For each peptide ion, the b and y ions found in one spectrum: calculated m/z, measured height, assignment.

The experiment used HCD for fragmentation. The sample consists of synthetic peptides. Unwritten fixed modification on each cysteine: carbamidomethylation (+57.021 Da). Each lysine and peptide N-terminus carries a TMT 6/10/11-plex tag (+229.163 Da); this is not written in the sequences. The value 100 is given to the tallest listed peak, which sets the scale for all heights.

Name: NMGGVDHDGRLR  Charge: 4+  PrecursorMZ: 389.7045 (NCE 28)
mz:175.119 ab:19 <y1>
mz:251.166 ab:35 <y4^2>
mz:251.809 ab:8 <y6^3>
mz:288.203 ab:3 <y2>
mz:290.151 ab:7 <y7^3>
mz:308.680 ab:7 <y5^2>
mz:323.174 ab:6 <y8^3>
mz:342.181 ab:3 <y9^3>
mz:344.213 ab:100 <b1>
mz:361.188 ab:5 <y10^3>
mz:377.209 ab:98 <y6^2>
mz:434.723 ab:93 <y7^2>
mz:475.254 ab:27 <b2>
mz:484.257 ab:14 <y8^2>
mz:501.326 ab:10 <y4>
mz:512.768 ab:40 <y9^2>
mz:528.242 ab:8 <b8^2>
mz:532.275 ab:21 <b3>
mz:541.279 ab:44 <y10^2>
mz:589.297 ab:58 <b4>
mz:616.353 ab:3 <y5>
mz:688.365 ab:3 <b5>

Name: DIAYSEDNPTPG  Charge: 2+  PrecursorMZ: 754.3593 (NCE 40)
mz:173.092 ab:100 <y2>
mz:345.197 ab:49 <b1>
mz:458.281 ab:40 <b2>
mz:529.318 ab:78 <b3>
mz:692.382 ab:37 <b4>
mz:779.414 ab:14 <b5>
mz:908.456 ab:7 <b6>
mz:1023.483 ab:28 <b7>
mz:1137.526 ab:12 <b8>

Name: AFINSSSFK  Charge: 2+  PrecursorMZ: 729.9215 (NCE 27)
mz:301.207 ab:100 <b1>
mz:376.276 ab:45 <y1>
mz:448.276 ab:80 <b2>
mz:523.344 ab:23 <y2>
mz:561.360 ab:61 <b3>
mz:610.376 ab:24 <y3>
mz:675.403 ab:31 <b4>
mz:697.408 ab:24 <y4>
mz:762.435 ab:16 <b5>
mz:784.440 ab:29 <y5>
mz:849.467 ab:9 <b6>
mz:898.483 ab:44 <y6>
mz:936.499 ab:9 <b7>
mz:1011.567 ab:19 <y7>
mz:1083.567 ab:8 <b8>
mz:1158.636 ab:21 <y8>

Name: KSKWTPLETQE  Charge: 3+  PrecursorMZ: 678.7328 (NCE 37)
mz:148.060 ab:16 <y1>
mz:276.119 ab:10 <y2>
mz:294.218 ab:4 <b1^2>
mz:337.734 ab:2 <b2^2>
mz:377.167 ab:5 <y3>
mz:516.363 ab:22 <b3^2>
mz:609.402 ab:40 <b4^2>
mz:659.926 ab:100 <b5^2>
mz:674.460 ab:3 <b2>
mz:708.453 ab:7 <b6^2>
mz:716.346 ab:3 <y6>
mz:764.995 ab:44 <b7^2>
mz:829.516 ab:47 <b8^2>
mz:880.040 ab:8 <b9^2>
mz:1031.718 ab:2 <b3>
mz:1217.797 ab:3 <b4>
mz:1318.845 ab:2 <b5>

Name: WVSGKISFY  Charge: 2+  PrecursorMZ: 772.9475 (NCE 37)
mz:182.081 ab:3 <y1>
mz:416.250 ab:100 <b1>
mz:508.818 ab:47 <b5^2>
mz:515.318 ab:49 <b2>
mz:565.360 ab:31 <b6^2>
mz:602.350 ab:24 <b3>
mz:608.876 ab:49 <b7^2>
mz:659.371 ab:12 <b4>
mz:682.411 ab:25 <b8^2>
mz:886.524 ab:11 <y5>
mz:943.545 ab:26 <y6>
mz:1016.629 ab:5 <b5>
mz:1030.577 ab:68 <y7>
mz:1129.646 ab:58 <y8>

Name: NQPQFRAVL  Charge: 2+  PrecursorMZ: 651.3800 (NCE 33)
mz:132.102 ab:5 <y1>
mz:231.170 ab:17 <y2>
mz:344.213 ab:51 <b1>
mz:458.309 ab:8 <y4>
mz:472.272 ab:91 <b2>
mz:500.780 ab:68 <b6^2>
mz:536.298 ab:39 <b7^2>
mz:585.833 ab:100 <b8^2>
mz:605.377 ab:8 <y5>
mz:697.383 ab:39 <b4>
mz:830.488 ab:73 <y7>
mz:844.451 ab:16 <b5>
mz:958.547 ab:31 <y8>

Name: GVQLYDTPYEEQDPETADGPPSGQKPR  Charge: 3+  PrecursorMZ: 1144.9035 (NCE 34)
mz:175.119 ab:3 <y1>
mz:272.172 ab:10 <y2>
mz:287.192 ab:7 <b1>
mz:386.260 ab:14 <b2>
mz:407.758 ab:2 <y5^2>
mz:499.801 ab:4 <y7^2>
mz:514.319 ab:30 <b3>
mz:548.327 ab:19 <y8^2>
mz:576.838 ab:100 <y9^2>
mz:627.403 ab:29 <b4>
mz:629.430 ab:4 <y3>
mz:634.351 ab:3 <y10^2>
mz:669.870 ab:3 <y11^2>
mz:720.394 ab:10 <y12^2>
mz:757.488 ab:2 <y4>
mz:790.466 ab:21 <b5>
mz:814.510 ab:6 <y5>
mz:833.442 ab:62 <y14^2>
mz:890.955 ab:3 <y15^2>
mz:901.542 ab:6 <y6>
mz:905.493 ab:74 <b6>
mz:954.984 ab:2 <y16^2>
mz:998.594 ab:22 <y7>
mz:1006.541 ab:50 <b7>
mz:1019.506 ab:2 <y17^2>
mz:1095.647 ab:18 <y8>
mz:1103.593 ab:1 <b8>
mz:1152.669 ab:70 <y9>
mz:1214.085 ab:3 <y20^2>
mz:1264.609 ab:2 <y21^2>
mz:1266.657 ab:10 <b9>
mz:1267.696 ab:17 <y10>
mz:1338.733 ab:12 <y11>
mz:1395.699 ab:11 <b10>
mz:1439.780 ab:10 <y12>
mz:1524.742 ab:7 <b11>
mz:1568.823 ab:3 <y13>
mz:1629.796 ab:2 <b26^2>
mz:1652.801 ab:5 <b12>
mz:1665.876 ab:24 <y14>
mz:1767.828 ab:16 <b13>
mz:1780.903 ab:2 <y15>

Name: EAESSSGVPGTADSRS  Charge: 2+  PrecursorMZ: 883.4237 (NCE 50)
mz:262.151 ab:97 <y2>
mz:349.183 ab:100 <y3>
mz:359.213 ab:85 <b1>
mz:430.250 ab:38 <b2>
mz:464.210 ab:3 <y4>
mz:535.247 ab:2 <y5>
mz:559.292 ab:40 <b3>
mz:646.325 ab:18 <b4>
mz:693.316 ab:1 <y7>
mz:733.357 ab:14 <b5>
mz:790.369 ab:8 <y8>
mz:820.389 ab:15 <b6>
mz:877.410 ab:21 <b7>
mz:946.459 ab:1 <y10>
mz:976.478 ab:3 <b8>
mz:1033.491 ab:1 <y11>
mz:1120.523 ab:2 <y12>

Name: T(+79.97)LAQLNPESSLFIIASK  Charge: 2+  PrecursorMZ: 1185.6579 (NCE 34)
mz:376.276 ab:35 <y1>
mz:411.184 ab:40 <b1>
mz:463.308 ab:60 <y2>
mz:524.268 ab:18 <b2>
mz:534.345 ab:82 <y3>
mz:595.305 ab:34 <b3>
mz:647.429 ab:69 <y4>
mz:723.364 ab:46 <b4>
mz:760.513 ab:26 <y5>
mz:836.448 ab:34 <b5>
mz:907.581 ab:28 <y6>
mz:950.491 ab:58 <b6>
mz:1020.665 ab:12 <y7>
mz:1107.698 ab:15 <y8>
mz:1194.729 ab:20 <y9>
mz:1420.825 ab:100 <y11>
mz:1534.868 ab:42 <y12>
mz:1610.803 ab:4 <b12>
mz:1647.952 ab:17 <y13>
mz:1776.010 ab:11 <y14>
mz:1847.048 ab:11 <y15>
mz:1960.132 ab:8 <y16>

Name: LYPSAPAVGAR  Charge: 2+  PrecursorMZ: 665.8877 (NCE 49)
mz:175.119 ab:60 <y1>
mz:246.156 ab:6 <y2>
mz:303.178 ab:13 <y3>
mz:343.254 ab:100 <b1>
mz:402.246 ab:9 <y4>
mz:473.283 ab:4 <y5>
mz:506.318 ab:51 <b2>
mz:570.336 ab:19 <y6>
mz:603.370 ab:3 <b3>
mz:641.373 ab:8 <y7>
mz:690.402 ab:20 <b4>
mz:728.405 ab:7 <y8>
mz:761.440 ab:19 <b5>
mz:825.458 ab:21 <y9>
mz:929.529 ab:2 <b7>
mz:988.521 ab:5 <y10>

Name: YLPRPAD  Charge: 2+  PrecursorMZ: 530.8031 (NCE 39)
mz:134.045 ab:2 <y1>
mz:205.082 ab:4 <y2>
mz:302.135 ab:59 <y3>
mz:380.239 ab:63 <b4^2>
mz:393.234 ab:55 <b1>
mz:428.766 ab:9 <b5^2>
mz:458.236 ab:2 <y4>
mz:464.284 ab:21 <b6^2>
mz:506.318 ab:100 <b2>
mz:555.289 ab:27 <y5>
mz:668.373 ab:17 <y6>
mz:759.471 ab:2 <b4>

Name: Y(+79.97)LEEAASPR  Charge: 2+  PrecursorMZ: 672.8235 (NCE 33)
mz:175.119 ab:54 <y1>
mz:272.172 ab:100 <y2>
mz:359.204 ab:52 <y3>
mz:430.241 ab:28 <y4>
mz:473.200 ab:35 <b1>
mz:501.278 ab:83 <y5>
mz:586.284 ab:13 <b2>
mz:630.321 ab:35 <y6>
mz:715.327 ab:34 <b3>
mz:759.363 ab:9 <y7>
mz:844.369 ab:39 <b4>
mz:872.447 ab:13 <y8>
mz:915.406 ab:26 <b5>
mz:986.443 ab:30 <b6>
mz:1073.475 ab:18 <b7>
mz:1170.528 ab:7 <b8>

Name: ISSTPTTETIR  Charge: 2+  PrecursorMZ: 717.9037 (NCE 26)
mz:175.119 ab:89 <y1>
mz:343.254 ab:66 <b1>
mz:389.251 ab:34 <y3>
mz:430.286 ab:17 <b2>
mz:517.318 ab:14 <b3>
mz:618.366 ab:42 <b4>
mz:619.341 ab:9 <y5>
mz:816.466 ab:9 <b6>
mz:817.441 ab:29 <y7>
mz:917.514 ab:9 <b7>
mz:918.489 ab:10 <y8>
mz:1005.521 ab:25 <y9>
mz:1046.557 ab:38 <b8>
mz:1092.553 ab:100 <y10>
mz:1147.604 ab:18 <b9>
mz:1260.688 ab:42 <b10>

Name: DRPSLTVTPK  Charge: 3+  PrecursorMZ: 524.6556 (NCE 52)
mz:237.168 ab:15 <y2^2>
mz:251.153 ab:12 <b2^2>
mz:299.679 ab:9 <b3^2>
mz:343.195 ab:12 <b4^2>
mz:345.197 ab:37 <b1>
mz:376.276 ab:87 <y1>
mz:399.737 ab:7 <b5^2>
mz:450.261 ab:14 <b6^2>
mz:473.328 ab:100 <y2>
mz:499.795 ab:3 <b7^2>
mz:501.298 ab:16 <b2>
mz:574.376 ab:12 <y3>
mz:598.351 ab:3 <b3>
mz:673.445 ab:2 <y4>
mz:685.383 ab:4 <b4>
mz:774.492 ab:2 <y5>
mz:798.467 ab:5 <b5>
mz:899.515 ab:8 <b6>
mz:998.583 ab:2 <b7>